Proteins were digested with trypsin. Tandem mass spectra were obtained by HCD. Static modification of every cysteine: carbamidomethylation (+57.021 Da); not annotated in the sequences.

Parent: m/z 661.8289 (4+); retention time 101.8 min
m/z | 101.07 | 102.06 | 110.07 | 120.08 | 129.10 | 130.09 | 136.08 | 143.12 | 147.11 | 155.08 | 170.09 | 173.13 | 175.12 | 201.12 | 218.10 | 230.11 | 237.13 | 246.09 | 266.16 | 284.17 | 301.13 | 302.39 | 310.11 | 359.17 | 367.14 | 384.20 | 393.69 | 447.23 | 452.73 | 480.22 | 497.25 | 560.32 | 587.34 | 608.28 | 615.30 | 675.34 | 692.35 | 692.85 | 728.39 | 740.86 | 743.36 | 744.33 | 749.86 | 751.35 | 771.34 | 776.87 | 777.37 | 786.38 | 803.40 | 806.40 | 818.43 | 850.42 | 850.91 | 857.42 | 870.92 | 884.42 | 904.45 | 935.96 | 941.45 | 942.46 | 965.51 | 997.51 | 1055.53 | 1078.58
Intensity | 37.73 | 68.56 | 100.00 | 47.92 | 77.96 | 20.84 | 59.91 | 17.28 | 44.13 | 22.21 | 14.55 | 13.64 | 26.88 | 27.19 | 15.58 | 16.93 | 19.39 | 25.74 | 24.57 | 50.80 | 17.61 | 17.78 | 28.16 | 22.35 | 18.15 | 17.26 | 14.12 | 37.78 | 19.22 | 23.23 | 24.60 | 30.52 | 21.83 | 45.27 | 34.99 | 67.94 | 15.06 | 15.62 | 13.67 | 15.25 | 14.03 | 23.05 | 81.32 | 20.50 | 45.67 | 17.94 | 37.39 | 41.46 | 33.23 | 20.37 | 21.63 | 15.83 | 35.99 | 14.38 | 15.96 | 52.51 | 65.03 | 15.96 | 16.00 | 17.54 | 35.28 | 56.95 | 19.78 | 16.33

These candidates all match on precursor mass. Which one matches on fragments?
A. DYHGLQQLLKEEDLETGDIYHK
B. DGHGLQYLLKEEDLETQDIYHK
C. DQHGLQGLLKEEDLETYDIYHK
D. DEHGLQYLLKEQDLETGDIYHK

Pick B, DGHGLQYLLKEEDLETQDIYHK.

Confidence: 99%
Fragment annotation: 101.07 imm Q, 102.06 imm E, 110.07 imm H, 129.10 y1-H2O, 130.09 y1-NH3, 136.08 imm Y, 147.11 y1, 230.11 int. TQ, 266.16 y2-H2O, 284.17 y2, 301.13 int. YH, 310.11 b3, 367.14 b4, 393.69 y6-NH3^2+, 447.23 y3, 452.73 y7^2+, 480.22 b5, 560.32 y4, 608.28 b6, 675.34 y5, 692.35 b12^2+, 692.85 b12^2+ M+1, 740.86 b13-H2O^2+, 749.86 b13^2+, 751.35 y12-H2O^2+, 771.34 b7, 786.38 y6-NH3, 803.40 y6, 806.40 b14^2+, 870.92 b15^2+, 884.42 b8, 904.45 y7, 997.51 b9